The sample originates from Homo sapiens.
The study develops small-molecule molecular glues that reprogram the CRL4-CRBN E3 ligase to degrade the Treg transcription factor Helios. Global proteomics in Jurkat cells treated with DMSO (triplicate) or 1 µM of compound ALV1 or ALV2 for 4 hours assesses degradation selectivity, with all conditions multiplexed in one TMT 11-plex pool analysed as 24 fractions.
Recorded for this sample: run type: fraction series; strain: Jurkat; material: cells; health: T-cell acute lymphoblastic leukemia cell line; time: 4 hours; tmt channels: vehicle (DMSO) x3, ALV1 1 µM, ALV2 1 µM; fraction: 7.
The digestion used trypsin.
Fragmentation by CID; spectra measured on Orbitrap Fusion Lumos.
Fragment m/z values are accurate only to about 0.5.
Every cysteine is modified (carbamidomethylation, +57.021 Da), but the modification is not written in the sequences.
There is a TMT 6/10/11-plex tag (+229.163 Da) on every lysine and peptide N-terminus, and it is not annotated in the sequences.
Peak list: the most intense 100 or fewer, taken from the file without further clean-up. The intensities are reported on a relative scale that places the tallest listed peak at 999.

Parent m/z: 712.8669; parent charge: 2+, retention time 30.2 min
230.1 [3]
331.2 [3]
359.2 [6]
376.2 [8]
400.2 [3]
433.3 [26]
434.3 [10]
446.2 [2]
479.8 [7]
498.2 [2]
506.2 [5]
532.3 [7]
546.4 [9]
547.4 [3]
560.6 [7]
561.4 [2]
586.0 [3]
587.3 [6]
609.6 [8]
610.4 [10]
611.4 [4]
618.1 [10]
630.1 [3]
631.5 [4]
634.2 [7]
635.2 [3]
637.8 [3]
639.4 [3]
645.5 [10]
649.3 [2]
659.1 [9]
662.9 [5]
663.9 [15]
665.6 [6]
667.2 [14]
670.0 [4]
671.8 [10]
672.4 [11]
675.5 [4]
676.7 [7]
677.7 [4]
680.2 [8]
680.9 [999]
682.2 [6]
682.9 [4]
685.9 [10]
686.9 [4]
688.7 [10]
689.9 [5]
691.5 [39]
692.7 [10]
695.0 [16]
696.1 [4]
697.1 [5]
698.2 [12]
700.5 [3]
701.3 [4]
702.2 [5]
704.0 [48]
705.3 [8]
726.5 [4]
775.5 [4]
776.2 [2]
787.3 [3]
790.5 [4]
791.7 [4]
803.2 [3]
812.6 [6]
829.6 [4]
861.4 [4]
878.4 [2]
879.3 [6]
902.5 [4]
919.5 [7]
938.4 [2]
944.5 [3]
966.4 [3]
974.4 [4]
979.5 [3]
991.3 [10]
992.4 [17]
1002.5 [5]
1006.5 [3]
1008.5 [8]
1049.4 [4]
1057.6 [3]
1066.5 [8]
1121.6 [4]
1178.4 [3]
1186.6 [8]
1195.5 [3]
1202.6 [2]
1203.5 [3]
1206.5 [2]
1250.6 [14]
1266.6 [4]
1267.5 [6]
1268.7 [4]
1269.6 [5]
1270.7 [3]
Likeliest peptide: ESNM[Oxidation]STLLER [tentative, 60%]
Peak annotations:
* 433.3 = y7²⁺
* 704.0 = p-H2O²⁺